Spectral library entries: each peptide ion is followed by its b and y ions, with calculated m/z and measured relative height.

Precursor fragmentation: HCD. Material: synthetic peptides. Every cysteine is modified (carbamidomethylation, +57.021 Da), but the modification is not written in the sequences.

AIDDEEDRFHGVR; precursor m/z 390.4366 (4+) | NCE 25
    (175.119 3) y1
    (185.128 9) b2
    (234.638 3) y4²⁺
    (257.817 1) y6³⁺
    (274.187 1) y2
    (296.160 2) y7³⁺
    (300.155 1) b3
    (308.172 1) y5²⁺
    (331.209 13) y3
    (339.174 1) y8³⁺
    (382.188 7) y9³⁺
    (386.222 12) y6²⁺
    (420.530 18) y10³⁺
    (443.736 17) y7²⁺
    (458.873 100) y11³⁺
    (462.209 1) b12³⁺
    (468.268 4) y4
    (496.567 8) y12³⁺
    (508.257 34) y8²⁺
    (572.778 55) y9²⁺
    (615.336 1) y5
    (630.292 29) y10²⁺
    (687.805 29) y11²⁺
    (692.810 1) b12²⁺

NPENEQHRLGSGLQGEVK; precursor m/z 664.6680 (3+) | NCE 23
    (147.113 26) y1
    (212.103 19) b2
    (246.181 46) y2
    (341.146 16) b3
    (503.228 16) b8²⁺
    (559.771 13) b9²⁺
    (572.328 19) y11²⁺
    (584.231 8) b5
    (640.857 23) y12²⁺
    (660.308 6) b12²⁺
    (704.886 16) y13²⁺
    (716.850 11) b13²⁺
    (769.408 26) y14²⁺
    (780.879 7) b14²⁺
    (809.390 12) b15²⁺
    (817.441 6) y8
    (826.429 87) y15²⁺
    (849.349 9) b7
    (873.911 100) b16²⁺
    (890.950 31) y16²⁺
    (923.446 46) b17²⁺
    (939.477 7) y17²⁺

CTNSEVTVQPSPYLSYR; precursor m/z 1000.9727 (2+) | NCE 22
    (175.119 3) y1
    (262.086 3) b2
    (338.182 4) y2
    (376.129 4) b3
    (425.214 8) y3
    (463.161 5) b4
    (538.298 2) y4
    (592.203 13) b5
    (691.272 19) b6
    (792.319 8) b7
    (798.414 9) y6
    (870.434 2) y15²⁺
    (885.446 3) y7
    (891.388 18) b8
    (920.957 1) y16²⁺
    (982.499 100) y8
    (1019.446 25) b9
    (1110.558 75) y9
    (1116.499 1) b10
    (1203.531 2) b11
    (1209.626 13) y10
    (1310.674 31) y11
    (1409.742 10) y12
    (1463.647 1) b13
    (1538.785 2) y13
    (1576.731 2) b14
    (1625.817 3) y14
    (1663.763 1) b15
    (1739.860 1) y15
    (1826.827 1) b16

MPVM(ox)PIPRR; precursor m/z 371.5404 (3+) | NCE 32
    (175.119 100) y1
    (214.640 12) y3²⁺
    (271.182 4) y4²⁺
    (319.708 79) y5²⁺
    (331.220 2) y2
    (393.226 70) y6²⁺
    (428.273 65) y3
    (442.760 62) y7²⁺
    (491.287 58) y8²⁺
    (541.357 8) y4
    (638.410 88) y5
    (785.445 8) y6